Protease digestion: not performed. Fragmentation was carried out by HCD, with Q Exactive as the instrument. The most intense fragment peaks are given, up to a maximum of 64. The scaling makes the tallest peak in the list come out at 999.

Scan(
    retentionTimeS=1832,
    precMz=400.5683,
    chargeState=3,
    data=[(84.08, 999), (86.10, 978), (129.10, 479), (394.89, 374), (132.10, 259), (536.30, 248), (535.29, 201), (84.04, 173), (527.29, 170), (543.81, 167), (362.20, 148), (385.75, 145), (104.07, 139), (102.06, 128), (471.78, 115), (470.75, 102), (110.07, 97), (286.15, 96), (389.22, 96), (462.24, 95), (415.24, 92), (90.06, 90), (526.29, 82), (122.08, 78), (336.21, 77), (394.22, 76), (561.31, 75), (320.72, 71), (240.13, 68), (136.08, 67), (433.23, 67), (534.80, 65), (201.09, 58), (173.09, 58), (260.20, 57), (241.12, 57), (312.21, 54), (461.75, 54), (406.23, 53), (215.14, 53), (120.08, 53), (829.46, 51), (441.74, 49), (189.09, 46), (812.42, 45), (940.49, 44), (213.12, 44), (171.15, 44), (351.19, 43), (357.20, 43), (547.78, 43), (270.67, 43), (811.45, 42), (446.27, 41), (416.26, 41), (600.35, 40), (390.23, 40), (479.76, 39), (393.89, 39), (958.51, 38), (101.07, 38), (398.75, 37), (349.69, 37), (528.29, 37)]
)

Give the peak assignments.
132.10 y1, 260.20 y2, 536.30 y4, 829.46 y6, 415.24 y6++, 471.78 y7++, 811.45 b6, 406.23 b6++, 940.49 b7, 470.75 b7++, 534.80 b8++, 527.29 y8-H2O++, 240.13 b2-H2O, 241.12 b2-NH3, 461.75 b7-H2O++, 462.24 b7-NH3++, 526.29 b8-NH3++, 394.89 precursor-NH3+++, 600.35 precursor++, 84.04 E-H2O immonium, 84.08 K-NH3 immonium, 86.10 L/I immonium, 102.06 E immonium, 110.07 H immonium, 120.08 F immonium

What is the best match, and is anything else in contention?
KELHRFEKL (high, 99%)

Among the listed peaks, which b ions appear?
b6, b7 and b8.

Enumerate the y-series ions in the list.
y1, y2, y4, y6 and y7.